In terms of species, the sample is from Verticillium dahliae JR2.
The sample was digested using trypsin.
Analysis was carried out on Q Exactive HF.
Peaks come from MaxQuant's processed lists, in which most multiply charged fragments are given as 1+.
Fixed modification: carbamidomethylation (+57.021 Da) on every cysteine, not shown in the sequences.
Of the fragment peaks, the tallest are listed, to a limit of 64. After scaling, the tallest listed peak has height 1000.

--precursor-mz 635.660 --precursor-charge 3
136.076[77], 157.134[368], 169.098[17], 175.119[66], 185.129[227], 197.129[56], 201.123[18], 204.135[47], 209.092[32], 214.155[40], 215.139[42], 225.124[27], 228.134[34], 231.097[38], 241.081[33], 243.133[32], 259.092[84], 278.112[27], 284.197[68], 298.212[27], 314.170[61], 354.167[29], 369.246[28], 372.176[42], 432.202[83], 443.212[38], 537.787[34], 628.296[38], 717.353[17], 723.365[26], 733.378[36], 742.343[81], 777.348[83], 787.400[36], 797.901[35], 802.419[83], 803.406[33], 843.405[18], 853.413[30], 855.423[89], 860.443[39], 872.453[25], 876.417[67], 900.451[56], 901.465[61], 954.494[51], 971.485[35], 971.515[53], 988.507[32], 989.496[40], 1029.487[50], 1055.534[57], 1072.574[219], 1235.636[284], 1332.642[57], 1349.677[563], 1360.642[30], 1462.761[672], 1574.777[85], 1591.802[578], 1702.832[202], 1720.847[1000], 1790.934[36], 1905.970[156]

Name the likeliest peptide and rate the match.
  ALEELNYTVINGRPCR [high, 99%]

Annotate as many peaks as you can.
y14+: 1720.847
y12+: 1462.761
y13+: 1591.802
y11+: 1349.677
a2+: 157.134
y10+: 1235.636
b2+: 185.129
y9+: 1072.574
y14-H2O+: 1702.832
y7-NH3+: 855.423
y13-NH3+: 1574.777
EE internal: 259.092
y3+: 432.202
y6-NH3+: 742.343
Y immonium: 136.076
y1+: 175.119
b3+: 314.170
y11-NH3+: 1332.642
y9-NH3+: 1055.534
y8+: 971.515
y8-NH3+: 954.494
LEE internal: 372.176
LE-CO internal: 215.139
EE-CO internal: 231.097
b4+: 443.212
y5-NH3+: 628.296
y13-H2O++: 787.400
LN internal: 228.134
EE-H2O internal: 241.081
LE internal: 243.133
LEE-H2O internal: 354.167
NY internal: 278.112
LE-H2O internal: 225.124
y12-NH3++: 723.365
y7+: 872.453
TV internal: 201.123

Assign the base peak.
Ion y14+ is the peak at m/z 1720.847: the last 14 residues (EELNYTVINGRPCR), charge 1+.

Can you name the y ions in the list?
y1, y3, y7, y8, y9, y10, y11, y12, y13 and y14.

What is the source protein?
Polyadenylate-binding protein (VDGE_01629, A0A444RXF7), residues 152 to 167 (shared; other genes: 1).